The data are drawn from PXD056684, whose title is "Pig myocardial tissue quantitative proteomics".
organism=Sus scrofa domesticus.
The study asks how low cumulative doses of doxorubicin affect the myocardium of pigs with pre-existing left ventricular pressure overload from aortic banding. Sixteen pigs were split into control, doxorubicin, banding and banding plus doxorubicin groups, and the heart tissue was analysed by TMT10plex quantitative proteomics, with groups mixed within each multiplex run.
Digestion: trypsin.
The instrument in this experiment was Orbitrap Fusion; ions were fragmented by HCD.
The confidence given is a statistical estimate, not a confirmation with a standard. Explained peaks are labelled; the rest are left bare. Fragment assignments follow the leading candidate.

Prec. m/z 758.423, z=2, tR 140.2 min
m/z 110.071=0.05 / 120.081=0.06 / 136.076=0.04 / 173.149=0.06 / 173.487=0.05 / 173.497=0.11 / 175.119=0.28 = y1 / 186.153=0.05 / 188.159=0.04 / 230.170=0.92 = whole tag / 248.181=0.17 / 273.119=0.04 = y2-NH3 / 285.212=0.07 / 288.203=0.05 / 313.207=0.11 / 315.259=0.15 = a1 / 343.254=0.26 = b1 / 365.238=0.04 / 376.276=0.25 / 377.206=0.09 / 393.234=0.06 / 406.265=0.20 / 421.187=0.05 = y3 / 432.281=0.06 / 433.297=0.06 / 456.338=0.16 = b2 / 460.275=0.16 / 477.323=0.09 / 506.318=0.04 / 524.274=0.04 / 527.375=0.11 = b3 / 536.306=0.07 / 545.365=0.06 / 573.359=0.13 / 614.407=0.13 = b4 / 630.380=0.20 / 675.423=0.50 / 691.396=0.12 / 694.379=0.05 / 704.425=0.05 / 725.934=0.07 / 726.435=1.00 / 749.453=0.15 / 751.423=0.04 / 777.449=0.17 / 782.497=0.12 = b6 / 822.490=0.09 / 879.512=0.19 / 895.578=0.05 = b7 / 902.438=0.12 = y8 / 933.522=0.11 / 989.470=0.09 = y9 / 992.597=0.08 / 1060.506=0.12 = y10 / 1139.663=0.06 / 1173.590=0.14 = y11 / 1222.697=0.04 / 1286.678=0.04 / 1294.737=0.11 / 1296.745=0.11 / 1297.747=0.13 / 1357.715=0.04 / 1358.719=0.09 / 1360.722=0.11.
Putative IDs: {"[+229.1629]-LLASPALAEMDR": "99%"}
PTMs: a TMT 6/10/11-plex tag on the N-terminus; Molecular formula: C63[13C]4H115N16[15N]O20S; Theoretical neutral mass: 1514.8330 Da; Precursor neutral mass: 1514.831 Da; Residues whose order the peaks leave open: P5-A6, A8-E9, M10-D11
Likely co-fragmented peptide: [+229.1629]-M[+15.9949]FLGFPTTK[+229.1629]/2 at m/z 758.44, with y1 376.276, y2 477.323, b2 524.274, y4 675.423, b4 694.379, y5 822.490, y6 879.512, y7 992.597, y8 1139.663